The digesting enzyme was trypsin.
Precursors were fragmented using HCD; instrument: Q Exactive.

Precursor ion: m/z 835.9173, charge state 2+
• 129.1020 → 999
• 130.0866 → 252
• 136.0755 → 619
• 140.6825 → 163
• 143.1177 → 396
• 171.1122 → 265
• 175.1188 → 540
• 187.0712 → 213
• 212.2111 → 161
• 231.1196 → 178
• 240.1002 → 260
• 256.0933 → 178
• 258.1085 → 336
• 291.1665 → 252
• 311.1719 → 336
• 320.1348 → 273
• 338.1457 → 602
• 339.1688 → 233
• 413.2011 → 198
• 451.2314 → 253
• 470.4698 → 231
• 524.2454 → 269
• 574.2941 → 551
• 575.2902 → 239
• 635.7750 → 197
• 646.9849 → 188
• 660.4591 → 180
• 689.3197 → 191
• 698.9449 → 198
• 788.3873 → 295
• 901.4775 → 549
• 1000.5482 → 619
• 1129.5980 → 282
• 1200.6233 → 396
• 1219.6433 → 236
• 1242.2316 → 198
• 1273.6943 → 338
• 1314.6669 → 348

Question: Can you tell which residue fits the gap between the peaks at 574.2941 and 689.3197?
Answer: The gap comes to 115.0256. The residue that fits is aspartate (D), residue mass 115.0269.

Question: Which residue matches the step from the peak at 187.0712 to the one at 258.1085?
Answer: The spacing comes out at 71.0373. That corresponds to alanine (A), residue mass 71.0371.

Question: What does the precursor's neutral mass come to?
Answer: 1669.820 Da, the result of (m/z minus 1.00728) times 2.

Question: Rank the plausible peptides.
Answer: EGAVNAEVIVDLGNDR
Reliability: 99%
Could also be: none

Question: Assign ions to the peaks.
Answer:
143.1177	AV-CO internal
171.1122	AV internal
175.1188	y1
187.0712	b2
240.1002	b3-H2O
258.1085	b3
339.1688	b4-H2O
524.2454	b6-H2O
574.2941	y5
689.3197	y6
788.3873	y7
901.4775	y8
1000.5482	y9
1200.6233	y11
1314.6669	y12